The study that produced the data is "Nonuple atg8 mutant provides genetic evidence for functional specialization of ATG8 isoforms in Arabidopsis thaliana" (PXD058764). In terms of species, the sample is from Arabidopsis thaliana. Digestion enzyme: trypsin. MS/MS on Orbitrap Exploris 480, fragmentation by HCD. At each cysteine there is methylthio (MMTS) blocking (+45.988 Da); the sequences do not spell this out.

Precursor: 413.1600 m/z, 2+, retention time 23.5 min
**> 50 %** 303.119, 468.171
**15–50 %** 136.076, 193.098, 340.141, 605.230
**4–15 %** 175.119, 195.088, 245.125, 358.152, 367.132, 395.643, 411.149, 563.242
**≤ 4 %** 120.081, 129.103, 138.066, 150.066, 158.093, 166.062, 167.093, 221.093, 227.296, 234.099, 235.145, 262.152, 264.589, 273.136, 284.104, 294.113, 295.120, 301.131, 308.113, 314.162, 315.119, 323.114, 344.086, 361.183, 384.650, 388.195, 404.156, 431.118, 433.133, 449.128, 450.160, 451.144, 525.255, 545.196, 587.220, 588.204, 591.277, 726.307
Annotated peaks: 175.119 -> y1 +R; 262.152 -> y2 +S; 411.149 -> y3 +C; 468.171 -> y4 +G; 605.230 -> y5 +H; 303.119 -> y5^2+; 384.650 -> y6^2+ +Y; 221.093 -> b2 +GY; 358.152 -> b3 +H; 158.093 -> y1-NH3; 245.125 -> y2-NH3; 450.160 -> y4-H2O; 451.144 -> y4-NH3; 587.220 -> y5-H2O; 588.204 -> y5-NH3; 294.113 -> y5-H2O^2+; 340.141 -> b3-H2O; 193.098 -> a2; 404.156 -> prec-H2O^2+; 167.093 -> internal HG-CO; 195.088 -> internal HG; 273.136 -> internal YH-CO; 301.131 -> internal YH; 344.086 -> internal HGC; 431.118 -> internal HGCS; 136.076 -> Imm-Y
Peptide: GYHGCSR (99%)
Mods: only the fixed ones; Formula: C32H48N12O10S2; Monoisotopic mass: 824.3058 Da; Share of listed intensity explained: 86%; Order not shown by the fragments: none